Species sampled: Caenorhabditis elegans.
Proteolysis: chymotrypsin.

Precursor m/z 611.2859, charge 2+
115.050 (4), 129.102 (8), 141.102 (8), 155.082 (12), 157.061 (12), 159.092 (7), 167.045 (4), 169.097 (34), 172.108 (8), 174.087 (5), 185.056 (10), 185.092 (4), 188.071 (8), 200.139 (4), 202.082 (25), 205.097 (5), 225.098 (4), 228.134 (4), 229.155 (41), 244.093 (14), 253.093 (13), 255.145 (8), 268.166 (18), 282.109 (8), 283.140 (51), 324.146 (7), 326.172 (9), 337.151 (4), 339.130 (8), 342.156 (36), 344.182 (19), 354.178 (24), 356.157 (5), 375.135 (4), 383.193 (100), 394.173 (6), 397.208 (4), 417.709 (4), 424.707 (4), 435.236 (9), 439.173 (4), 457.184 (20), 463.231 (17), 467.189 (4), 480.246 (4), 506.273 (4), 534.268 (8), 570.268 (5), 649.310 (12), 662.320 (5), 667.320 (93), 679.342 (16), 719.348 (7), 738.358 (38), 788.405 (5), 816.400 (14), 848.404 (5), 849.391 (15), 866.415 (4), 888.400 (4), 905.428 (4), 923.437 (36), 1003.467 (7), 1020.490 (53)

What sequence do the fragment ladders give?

Precursor: m/z 611.2859; charge: 2+; neutral mass: 1220.557 Da.

The y ladder begins at 19.018 (water plus a proton) and is read from the C-terminus:
y1 205.097: +186.079 = W
y2 342.156: +137.059 = H
y3 457.184: +115.028 = D
y4 570.268: +113.084 = L/I
y5 667.320: +97.052 = P
y6 738.358: +71.038 = A
y7 866.415: +128.057 = Q
y8 923.437: +57.022 = G
y9 1020.490: +97.053 = P
Last y ion to whole peptide (MH+): 201.07 = a gap that fits N + S (order open)

For the b series, read from the N-terminus and start from a proton (1.007):
b2 202.082: +201.075 = a gap that fits N + S (order open)
b4 356.157: +154.075 = a gap that fits G + P (order open)

Partial sequence: [201.075]PGQAPLDHW. L is written for L/I.

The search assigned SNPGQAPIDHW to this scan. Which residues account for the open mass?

The gap of 201.075 is SN, calculated 201.075.
Peptide mass: 1220.557 Da (calculated).

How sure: almost certain, 99%
Marked peaks: 667.320 y5, 1020.490 y9, 283.140 int PGQ, 738.358 y6, 923.437 y8, 342.156 y2, 169.097 int AP, 202.082 b2, 354.178 int PGQA, 457.184 y3, 463.231 int PIDH, 849.391 y7-NH3, 253.093 int DH, 155.082 int PG, 649.310 y5-H2O, 185.056 b2-NH3, 326.172 int PID, 141.102 int AP-CO, 339.130 b4-NH3, 282.109 b3-NH3, 159.092 imm. W, 1003.467 y9-NH3, 324.146 y2-H2O, 205.097 y1, 570.268 y4, 848.404 y7-H2O, 174.087 a2, 356.157 b4, 866.415 y7, 905.428 y8-H2O, 467.189 b5-NH3, 424.707 y7-H2O^2, 397.208 int APID, 439.173 y3-H2O, 225.098 int DH-CO